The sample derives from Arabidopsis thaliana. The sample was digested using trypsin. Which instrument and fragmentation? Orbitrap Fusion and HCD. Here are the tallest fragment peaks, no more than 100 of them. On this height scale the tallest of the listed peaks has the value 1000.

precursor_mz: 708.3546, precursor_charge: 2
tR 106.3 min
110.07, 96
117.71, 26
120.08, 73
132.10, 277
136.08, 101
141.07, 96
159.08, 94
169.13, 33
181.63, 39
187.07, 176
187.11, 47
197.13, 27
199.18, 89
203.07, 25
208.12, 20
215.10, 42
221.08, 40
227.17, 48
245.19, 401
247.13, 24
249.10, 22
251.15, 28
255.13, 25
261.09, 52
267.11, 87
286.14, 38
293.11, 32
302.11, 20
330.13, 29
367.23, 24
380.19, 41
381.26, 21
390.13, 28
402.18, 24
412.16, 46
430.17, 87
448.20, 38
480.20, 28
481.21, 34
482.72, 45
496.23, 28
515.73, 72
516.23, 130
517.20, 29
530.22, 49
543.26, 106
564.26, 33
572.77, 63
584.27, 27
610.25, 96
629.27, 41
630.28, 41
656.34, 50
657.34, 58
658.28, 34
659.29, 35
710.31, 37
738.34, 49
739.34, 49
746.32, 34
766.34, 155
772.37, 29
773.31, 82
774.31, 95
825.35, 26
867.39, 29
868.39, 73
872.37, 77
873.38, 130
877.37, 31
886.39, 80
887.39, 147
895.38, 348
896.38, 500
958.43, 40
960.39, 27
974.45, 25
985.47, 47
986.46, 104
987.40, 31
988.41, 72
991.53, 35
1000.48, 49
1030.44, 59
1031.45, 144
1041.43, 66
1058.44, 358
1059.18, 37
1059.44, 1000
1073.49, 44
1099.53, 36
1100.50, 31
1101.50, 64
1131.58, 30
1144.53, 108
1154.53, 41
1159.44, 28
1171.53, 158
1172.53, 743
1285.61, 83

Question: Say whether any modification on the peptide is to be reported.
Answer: No, nothing to report.

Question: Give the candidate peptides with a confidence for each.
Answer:
1. ADVDDIHEYLLL: 0.99

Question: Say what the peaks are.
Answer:
- imm(H), 110.07
- y1, 132.10
- imm(Y), 136.08
- a2, 159.08
- b2, 187.07
- y2-H2O, 227.17
- y2, 245.19
- b3, 286.14
- int(DVD), 330.13
- int(IHE), 380.19
- int(HEY-H2O), 412.16
- int(HEY), 430.17
- b8(2+), 448.20
- int(IHEY), 543.26
- a7, 738.34
- b7, 766.34
- a8, 867.39
- b8-H2O, 877.37
- b8, 895.38
- a9, 1030.44
- b9, 1058.44
- b10, 1171.53

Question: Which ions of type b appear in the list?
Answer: b2, b3, b7, b8, b9 and b10.

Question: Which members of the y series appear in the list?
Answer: y1 and y2.